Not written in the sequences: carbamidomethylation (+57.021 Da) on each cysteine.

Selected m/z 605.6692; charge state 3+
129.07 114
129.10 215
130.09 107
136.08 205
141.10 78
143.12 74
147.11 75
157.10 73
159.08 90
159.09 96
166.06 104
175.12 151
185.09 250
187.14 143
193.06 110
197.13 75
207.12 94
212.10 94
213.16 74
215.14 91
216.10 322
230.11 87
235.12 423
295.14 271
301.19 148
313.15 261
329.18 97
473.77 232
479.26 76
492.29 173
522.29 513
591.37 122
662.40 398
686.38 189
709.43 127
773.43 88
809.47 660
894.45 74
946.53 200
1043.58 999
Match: GATTISAGLPHFAVGLFR
Assignment confidence: confident, 99%
PTMs: none | Chemical formula: C84H131N23O22 | Calculated monoisotopic mass: 1813.9839 Da | Intensity explained: 75% | Observed mass: 1813.986 Da
What each peak is:
129.07 114 b2
129.10 215 internal VG-CO
130.09 107 ?
136.08 205 ?
141.10 78 ?
143.12 74 ?
147.11 75 ?
157.10 73 internal VG
159.08 90 internal SA
159.09 96 ?
166.06 104 ?
175.12 151 y1
185.09 250 ?
187.14 143 internal TI-CO
193.06 110 ?
197.13 75 internal TI-H2O
207.12 94 internal PH-CO
212.10 94 b3-H2O
213.16 74 ?
215.14 91 internal TI
216.10 322 internal SAG
230.11 87 b3
235.12 423 internal PH
295.14 271 ?
301.19 148 ?
313.15 261 b4-H2O
329.18 97 internal ISAG
473.77 232 y8^2+
479.26 76 ?
492.29 173 y4
522.29 513 y9^2+
591.37 122 y5
662.40 398 y6
686.38 189 y13^2+
709.43 127 ?
773.43 88 ?
809.47 660 y7
894.45 74 ?
946.53 200 y8
1043.58 999 y9

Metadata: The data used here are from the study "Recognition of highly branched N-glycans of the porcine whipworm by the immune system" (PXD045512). The biological source of the sample is Trichuris suis. SDS-PAGE band excised, reduced, alkylated, in-gel trypsin digestion; nano-LC on Acclaim PepMap C18 (25 cm) with acetonitrile/formic acid gradient; Q Exactive HF Orbitrap, positive mode, top-10 HCD data-dependent acquisition. Protease for the digest: trypsin.